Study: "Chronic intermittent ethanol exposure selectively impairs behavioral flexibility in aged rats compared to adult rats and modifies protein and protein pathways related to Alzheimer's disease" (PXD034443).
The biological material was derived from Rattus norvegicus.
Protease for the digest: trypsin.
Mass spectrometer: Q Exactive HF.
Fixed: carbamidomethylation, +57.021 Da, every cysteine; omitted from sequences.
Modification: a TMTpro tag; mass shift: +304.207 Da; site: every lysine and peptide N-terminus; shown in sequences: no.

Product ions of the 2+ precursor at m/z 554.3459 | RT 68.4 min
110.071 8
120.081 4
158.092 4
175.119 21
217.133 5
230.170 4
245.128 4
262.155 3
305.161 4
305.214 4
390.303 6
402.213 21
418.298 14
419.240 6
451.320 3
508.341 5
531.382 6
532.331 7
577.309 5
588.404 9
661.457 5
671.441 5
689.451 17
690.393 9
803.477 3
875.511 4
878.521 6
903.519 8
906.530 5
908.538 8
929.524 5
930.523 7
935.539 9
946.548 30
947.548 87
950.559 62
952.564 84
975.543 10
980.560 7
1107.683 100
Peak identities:
ion	m/z
F immonium	120.08
y1-NH3	158.09
y1	175.12
y2-NH3	305.16
cleaved tag	305.21
a1	390.30
y3-NH3	402.21
b1	418.30
y3	419.24
b2	531.38
y5	577.31
b3	588.40
a4	661.46
b4-H2O	671.44
b4	689.45
y6	690.39
p	1107.68
Candidates, best first:
  LLGTPFR [0.99]
Formula: C46[13C]7H87N11[15N]2O12
Monoisotopic mass: 1106.6773 Da
Precursor error: -0.0 ppm
Cleavages seen: 5 of 6
Protein match: Huntingtin (Htt, P51111)
Location: 1966-1972
Observed mass: 1106.677 Da